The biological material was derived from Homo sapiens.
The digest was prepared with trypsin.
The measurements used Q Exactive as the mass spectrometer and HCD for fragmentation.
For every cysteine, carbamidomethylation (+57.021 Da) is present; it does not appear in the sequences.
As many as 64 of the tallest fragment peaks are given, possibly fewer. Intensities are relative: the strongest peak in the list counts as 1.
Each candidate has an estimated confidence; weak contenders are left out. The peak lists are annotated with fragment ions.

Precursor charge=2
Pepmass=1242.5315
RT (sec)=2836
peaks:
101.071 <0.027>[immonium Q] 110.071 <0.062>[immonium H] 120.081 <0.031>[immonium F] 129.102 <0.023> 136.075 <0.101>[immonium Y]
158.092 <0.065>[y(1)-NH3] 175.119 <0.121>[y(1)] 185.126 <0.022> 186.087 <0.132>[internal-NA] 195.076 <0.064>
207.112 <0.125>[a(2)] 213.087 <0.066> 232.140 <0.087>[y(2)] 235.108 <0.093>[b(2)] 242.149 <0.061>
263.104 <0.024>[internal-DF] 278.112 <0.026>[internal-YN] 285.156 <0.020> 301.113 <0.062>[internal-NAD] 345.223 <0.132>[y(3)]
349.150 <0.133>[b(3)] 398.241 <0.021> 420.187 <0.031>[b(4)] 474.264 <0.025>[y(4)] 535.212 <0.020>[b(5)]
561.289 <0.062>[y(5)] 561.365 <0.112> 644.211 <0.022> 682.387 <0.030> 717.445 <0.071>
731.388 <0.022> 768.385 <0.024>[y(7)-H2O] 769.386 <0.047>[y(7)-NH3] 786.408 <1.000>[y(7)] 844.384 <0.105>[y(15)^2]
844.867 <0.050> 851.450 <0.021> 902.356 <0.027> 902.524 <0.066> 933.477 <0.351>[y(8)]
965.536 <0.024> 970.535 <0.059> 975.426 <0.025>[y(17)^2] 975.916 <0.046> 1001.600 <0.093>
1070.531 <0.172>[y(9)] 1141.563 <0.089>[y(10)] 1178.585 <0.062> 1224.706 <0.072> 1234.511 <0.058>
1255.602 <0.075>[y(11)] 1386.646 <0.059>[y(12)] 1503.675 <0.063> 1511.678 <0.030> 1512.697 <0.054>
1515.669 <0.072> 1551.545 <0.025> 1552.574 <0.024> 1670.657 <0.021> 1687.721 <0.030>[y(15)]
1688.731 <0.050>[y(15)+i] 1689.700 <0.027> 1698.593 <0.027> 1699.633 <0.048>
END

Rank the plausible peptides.
AYNADFDGDEMNAHFPQSELGR (confidence 0.99)